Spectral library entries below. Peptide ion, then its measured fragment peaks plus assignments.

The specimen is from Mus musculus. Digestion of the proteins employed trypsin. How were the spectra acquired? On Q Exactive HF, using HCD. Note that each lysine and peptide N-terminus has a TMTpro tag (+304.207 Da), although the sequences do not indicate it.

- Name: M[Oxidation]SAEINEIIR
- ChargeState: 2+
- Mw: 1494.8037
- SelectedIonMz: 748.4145
(175.1196 | 20) = y1
(199.1812 | 7)
(215.1398 | 4)
(227.1760 | 5)
(230.1709 | 5)
(251.1068 | 8)
(262.1515 | 4)
(272.1613 | 12)
(276.2168 | 4)
(277.2195 | 4)
(288.2036 | 4) = y2
(305.2145 | 4) = whole tag
(357.1778 | 4)
(373.2090 | 4)
(385.2455 | 6)
(401.2883 | 8) = y3
(421.2742 | 4)
(451.3210 | 4)
(675.3665 | 10) = b4-64
(694.4000 | 5)
(716.4131 | 100) = precursor-64^2+
(739.3645 | 6) = b4
(757.4596 | 9) = y6
(788.4513 | 5) = b5-64
(957.5391 | 13) = y8
(1031.5364 | 8) = b7-64
(1044.5718 | 17) = y9
(1052.5403 | 12)
(1127.6080 | 4)
(1144.6238 | 4) = b8-64
(1199.6405 | 4)
(1202.6498 | 3)
(1253.6561 | 7)
(1269.6842 | 11)
(1270.6814 | 46)
(1271.6814 | 51)
(1274.6908 | 18)
(1276.6990 | 22)
(1299.6780 | 3)
(1334.6730 | 4)
//
Posterior probability: 99%

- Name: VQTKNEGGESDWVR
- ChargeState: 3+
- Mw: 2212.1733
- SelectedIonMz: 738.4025
(159.0923 | 12) = immonium W
(175.1196 | 43) = y1
(230.1710 | 22)
(233.1810 | 14)
(276.2169 | 10)
(305.2147 | 21) = whole tag
(322.2415 | 12)
(348.2568 | 9)
(376.2883 | 21) = a1
(378.2675 | 9)
(388.2884 | 8)
(404.2835 | 25) = b1
(406.2632 | 15)
(449.3055 | 27)
(451.3214 | 18)
(460.2682 | 74) = y3
(526.2992 | 8)
(532.3435 | 9) = b2
(538.3544 | 10)
(627.8660 | 100)
(637.3869 | 30)
(662.3286 | 17) = y5
(693.3864 | 42)
(706.9192 | 11)
(720.4694 | 29)
(721.4084 | 10)
(837.5038 | 31)
(877.4691 | 25) = b11^2+
(905.4143 | 27) = y8
(921.5259 | 10)
(1017.5229 | 9)
(1026.0331 | 8)
(1026.5309 | 55)
(1029.5394 | 24)
(1041.5636 | 21)
(1148.4998 | 14) = y10
(1890.9146 | 21)
(1892.9111 | 18)
(1894.9097 | 10)
(1902.9563 | 11)
//
Posterior probability: 99%

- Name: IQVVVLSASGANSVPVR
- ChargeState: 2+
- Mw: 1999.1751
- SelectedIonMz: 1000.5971
(155.2631 | 5)
(169.1339 | 6)
(175.1195 | 37) = y1
(179.1699 | 5)
(230.1706 | 8)
(233.1809 | 18)
(305.2143 | 34) = whole tag
(354.2141 | 23) = y3-17
(371.2408 | 23) = y3
(390.3040 | 46) = a1
(417.2954 | 6)
(418.2989 | 92) = b1
(546.3589 | 92) = b2
(550.1256 | 5)
(557.3396 | 5) = y5
(617.4323 | 10) = a3
(645.4273 | 67) = b3
(716.5005 | 7) = a4
(744.4970 | 54) = b4
(799.4429 | 7) = y8
(843.5651 | 50) = b5
(886.4736 | 23) = y9
(925.0024 | 5)
(956.6483 | 18) = b6
(957.5115 | 23) = y10
(988.5696 | 6)
(1044.5476 | 48) = y11
(1157.6318 | 60) = y12
(1256.6978 | 85) = y13
(1355.7655 | 73) = y14
(1368.1305 | 6)
(1454.8376 | 35) = y15
(1565.8706 | 8) = y16-17
(1582.8947 | 74) = y16
(1695.9663 | 9)
(1768.0051 | 9)
(1822.0250 | 9)
(1838.0510 | 26)
(1839.0476 | 100)
(1844.0612 | 14)
//
Posterior probability: 99%

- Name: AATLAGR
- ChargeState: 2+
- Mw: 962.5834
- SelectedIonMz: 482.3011
(110.0719 | 4)
(112.0877 | 21) = immonium R-17
(115.0873 | 8)
(116.0712 | 13)
(158.0931 | 34) = y1-17
(172.1086 | 4)
(173.0927 | 4)
(175.1196 | 60) = y1
(215.1144 | 17) = y2-17
(230.1711 | 9)
(232.1413 | 5) = y2
(268.1664 | 11) = int ATL-18
(286.1519 | 24) = y3-17
(286.1769 | 5) = int ATL
(303.1785 | 12) = y3
(305.2149 | 10) = whole tag
(376.2522 | 15) = b1
(416.2627 | 12) = y4
(447.2911 | 12) = b2
(500.2846 | 8) = y5-17
(530.3293 | 10) = b3-18
(548.3386 | 45) = b3
(562.3533 | 17)
(588.3487 | 11) = y6
(633.4286 | 4) = a4
(661.4237 | 24) = b4
(716.4070 | 5)
(732.4600 | 4) = b5
(734.4301 | 11)
(784.4402 | 4)
(785.4373 | 10)
(788.4442 | 5)
(789.4409 | 9)
(791.4509 | 22)
(801.4612 | 52)
(803.4566 | 55)
(806.4659 | 100)
(808.4769 | 97)
(833.4621 | 4)
(834.4609 | 7)
//
Posterior probability: 99%

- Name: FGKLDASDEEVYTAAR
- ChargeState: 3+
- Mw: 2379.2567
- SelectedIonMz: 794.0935
(120.0813 | 15) = immonium F
(136.0760 | 11) = immonium Y
(175.1194 | 48) = y1
(230.1707 | 31)
(232.1774 | 14)
(233.1807 | 21)
(233.1870 | 12)
(305.2142 | 24) = whole tag
(418.2418 | 13) = y4
(424.2887 | 12) = a1
(452.2836 | 26) = b1
(471.3077 | 11) = b3^2+
(581.3058 | 19) = y5
(585.3640 | 55) = b5^2+
(680.3743 | 37) = y6
(695.3383 | 20)
(721.9126 | 21) = b8^2+
(786.4348 | 17) = b9^2+
(809.4176 | 24) = y7
(814.4135 | 13)
(842.4085 | 30)
(850.9556 | 50) = b10^2+
(900.4904 | 19) = b11^2+
(938.4602 | 72) = y8
(941.4771 | 27)
(965.0010 | 18) = y15^2+
(1008.5862 | 11)
(1009.5842 | 12)
(1053.4884 | 14) = y9
(1109.5748 | 14)
(1110.0731 | 54)
(1110.5714 | 81)
(1117.6515 | 12)
(1140.5192 | 25) = y10
(1211.5565 | 100) = y11
(1326.5829 | 27) = y12
(1439.6672 | 21) = y13
(2057.9968 | 14)
(2059.9937 | 23)
(2070.0308 | 12)
//
Posterior probability: 99%